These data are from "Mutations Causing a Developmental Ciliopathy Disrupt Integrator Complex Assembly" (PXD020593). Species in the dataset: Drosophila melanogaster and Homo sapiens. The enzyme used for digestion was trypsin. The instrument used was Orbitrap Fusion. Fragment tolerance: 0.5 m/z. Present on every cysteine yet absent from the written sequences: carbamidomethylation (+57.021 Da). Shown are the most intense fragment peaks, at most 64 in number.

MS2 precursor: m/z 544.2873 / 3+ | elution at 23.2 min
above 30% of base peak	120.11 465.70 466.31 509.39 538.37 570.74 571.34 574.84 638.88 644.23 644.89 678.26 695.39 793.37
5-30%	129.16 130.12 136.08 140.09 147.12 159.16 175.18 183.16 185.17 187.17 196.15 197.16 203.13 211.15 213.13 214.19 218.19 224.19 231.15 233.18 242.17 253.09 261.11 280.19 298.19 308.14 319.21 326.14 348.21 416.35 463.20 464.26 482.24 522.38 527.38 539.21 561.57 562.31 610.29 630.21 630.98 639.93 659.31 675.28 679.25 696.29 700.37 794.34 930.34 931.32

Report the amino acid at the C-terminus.
The residue is lysine (K).

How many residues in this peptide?
14 residues long.

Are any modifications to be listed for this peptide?
Negative.

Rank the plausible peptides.
ETIFPLHDPVYTAK
Probability: 99%
Also possible: none

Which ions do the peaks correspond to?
{"147.12": "y1", "218.19": "y2", "319.21": "y3", "482.24": "y4", "678.26": "y6", "793.37": "y7", "930.34": "y8", "465.70": "y8²⁺", "522.38": "y9²⁺", "570.74": "y10²⁺", "644.23": "y11²⁺", "231.15": "b2", "326.14": "b3-H2O", "203.13": "a2", "538.37": "parent-H2O³⁺", "120.11": "immonium F", "136.08": "immonium Y", "679.25": "y6 isotope", "794.34": "y7 isotope", "931.32": "y8 isotope"}

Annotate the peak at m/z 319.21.
Assignment for m/z 319.21: y3, i.e. the last 3 residues (TAK), charge 1+.

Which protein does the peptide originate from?
Nipped-B protein (Nipped-B, Q7PLI2, Drosophila melanogaster), residues 638 to 651; number of other genes with the same peptide: 1.